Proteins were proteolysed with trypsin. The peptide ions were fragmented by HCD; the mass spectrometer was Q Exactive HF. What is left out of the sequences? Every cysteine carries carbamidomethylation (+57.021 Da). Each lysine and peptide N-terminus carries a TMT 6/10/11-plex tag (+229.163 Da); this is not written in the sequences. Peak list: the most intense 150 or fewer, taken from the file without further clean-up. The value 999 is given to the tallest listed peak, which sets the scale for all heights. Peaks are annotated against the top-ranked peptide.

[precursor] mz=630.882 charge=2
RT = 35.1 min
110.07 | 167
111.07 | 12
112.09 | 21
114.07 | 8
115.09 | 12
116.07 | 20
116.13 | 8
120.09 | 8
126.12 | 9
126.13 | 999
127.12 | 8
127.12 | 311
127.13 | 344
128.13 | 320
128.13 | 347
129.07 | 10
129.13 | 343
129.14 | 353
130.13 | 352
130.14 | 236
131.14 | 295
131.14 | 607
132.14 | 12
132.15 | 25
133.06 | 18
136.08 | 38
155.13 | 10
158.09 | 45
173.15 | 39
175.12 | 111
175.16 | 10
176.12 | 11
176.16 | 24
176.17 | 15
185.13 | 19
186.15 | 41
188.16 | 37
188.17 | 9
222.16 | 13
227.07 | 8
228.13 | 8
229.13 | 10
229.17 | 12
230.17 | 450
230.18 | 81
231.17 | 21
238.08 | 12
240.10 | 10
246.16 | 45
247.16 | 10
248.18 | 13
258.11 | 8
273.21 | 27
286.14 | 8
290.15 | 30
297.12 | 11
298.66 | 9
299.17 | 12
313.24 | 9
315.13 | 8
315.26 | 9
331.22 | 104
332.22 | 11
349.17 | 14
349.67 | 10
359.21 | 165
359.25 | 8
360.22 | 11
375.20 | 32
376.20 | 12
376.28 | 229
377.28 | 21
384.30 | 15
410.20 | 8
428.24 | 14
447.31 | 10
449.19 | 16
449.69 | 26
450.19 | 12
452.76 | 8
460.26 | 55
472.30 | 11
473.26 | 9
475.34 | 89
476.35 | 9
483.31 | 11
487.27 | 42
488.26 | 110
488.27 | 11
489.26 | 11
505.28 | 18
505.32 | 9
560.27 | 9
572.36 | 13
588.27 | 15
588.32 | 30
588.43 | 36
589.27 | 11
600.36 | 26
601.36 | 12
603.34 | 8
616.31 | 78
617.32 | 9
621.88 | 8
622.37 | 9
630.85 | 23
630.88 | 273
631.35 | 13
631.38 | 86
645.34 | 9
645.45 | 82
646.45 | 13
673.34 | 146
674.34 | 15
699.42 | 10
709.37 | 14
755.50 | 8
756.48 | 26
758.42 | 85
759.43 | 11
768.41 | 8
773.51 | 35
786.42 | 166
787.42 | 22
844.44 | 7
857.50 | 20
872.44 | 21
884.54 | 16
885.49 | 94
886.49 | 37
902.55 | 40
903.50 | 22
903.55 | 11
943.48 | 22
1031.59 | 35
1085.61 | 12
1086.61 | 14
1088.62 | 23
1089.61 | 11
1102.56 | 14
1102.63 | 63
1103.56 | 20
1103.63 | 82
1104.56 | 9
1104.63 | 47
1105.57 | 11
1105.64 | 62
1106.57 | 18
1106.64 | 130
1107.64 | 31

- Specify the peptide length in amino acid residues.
  Length: 7 residues.

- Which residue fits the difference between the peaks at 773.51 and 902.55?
  Between the peaks lies a gap of 129.04, matching glutamate (E), for which the residue mass is 129.04.

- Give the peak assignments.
  376.28 y1 +K; 475.34 y2 +V; 588.43 y3 +L; 645.45 y4 +G; 773.51 y5 +Q; 902.55 y6 +E; 359.21 b1 +E; 488.26 b2 +E; 616.31 b3 +Q; 673.34 b4 +G; 786.42 b5 +L; 885.49 b6 +V; 359.25 y1-NH3; 756.48 y5-NH3; 884.54 y6-H2O; 768.41 b5-H2O; 331.22 a1; 460.26 a2; 588.32 a3; 645.34 a4; 758.42 a5; 857.50 a6; 621.88 p-H2O 2+; 622.37 p-NH3 2+; 630.88 p 2+; 297.12 internal EQG-H2O; 299.17 internal QGL; 315.13 internal EQG; 230.17 cleaved tag; 126.12 reporter; 126.13 reporter; 127.12 reporter; 127.12 reporter; 127.13 reporter; 128.13 reporter; 128.13 reporter; 129.13 reporter; 129.14 reporter; 130.13 reporter; 130.14 reporter; 131.14 reporter; 131.14 reporter; 132.14 reporter isotope; 132.15 reporter isotope; 231.17 cleaved tag isotope; 332.22 a1 isotope; 360.22 b1 isotope; 377.28 y1 isotope; 476.35 y2 isotope; 489.26 b2 isotope; 617.32 b3 isotope; 631.38 p 2+ isotope; 646.45 y4 isotope; 674.34 b4 isotope; 759.43 a5 isotope; 787.42 b5 isotope; 886.49 b6 isotope; 903.55 y6 isotope

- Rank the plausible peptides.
  EEQGLVK (near certain, 99%)

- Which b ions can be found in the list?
  b1, b2, b3, b4, b5 and b6.

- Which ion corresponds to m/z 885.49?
  The ion at m/z 885.49 is b6, corresponding to the first 6 residues (EEQGLV), charge 1+.

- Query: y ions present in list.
  y1, y2, y3, y4, y5 and y6.